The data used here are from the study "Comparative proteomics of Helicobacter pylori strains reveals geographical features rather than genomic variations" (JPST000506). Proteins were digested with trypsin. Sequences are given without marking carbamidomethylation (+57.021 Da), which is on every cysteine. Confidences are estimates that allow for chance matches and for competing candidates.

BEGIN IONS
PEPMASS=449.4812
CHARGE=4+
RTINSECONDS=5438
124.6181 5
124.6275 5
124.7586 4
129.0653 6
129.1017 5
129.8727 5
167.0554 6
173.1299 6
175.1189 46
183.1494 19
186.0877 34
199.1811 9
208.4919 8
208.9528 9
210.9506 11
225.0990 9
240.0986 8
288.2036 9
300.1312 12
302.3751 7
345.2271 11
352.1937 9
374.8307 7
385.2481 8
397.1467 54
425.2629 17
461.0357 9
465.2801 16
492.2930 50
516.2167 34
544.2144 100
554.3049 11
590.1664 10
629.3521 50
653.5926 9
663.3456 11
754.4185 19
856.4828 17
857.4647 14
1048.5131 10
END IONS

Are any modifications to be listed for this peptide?
No, none.

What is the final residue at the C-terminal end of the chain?
Arginine, written R.

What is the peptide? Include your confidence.
HSGDFPLGQNLHFGIR (prob. 99%)

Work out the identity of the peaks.
175.1189 y1, 186.0877 internal GQ, 225.0990 b2, 288.2036 y2, 300.1312 internal GQN, 345.2271 y3, 397.1467 b4, 492.2930 y4, 516.2167 a5, 544.2144 b5, 629.3521 y5, 856.4828 y7

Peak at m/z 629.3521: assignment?
It is y5 at m/z 629.3521: the last 5 residues (HFGIR), charge 1+.

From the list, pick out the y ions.
y1, y2, y3, y4, y5 and y7.

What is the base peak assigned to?
That's b5 at m/z 544.2144, in other words the first 5 residues (HSGDF), charge 1+.

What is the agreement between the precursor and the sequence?
Calculated m/z 449.4813 implies an error of -0.3 ppm.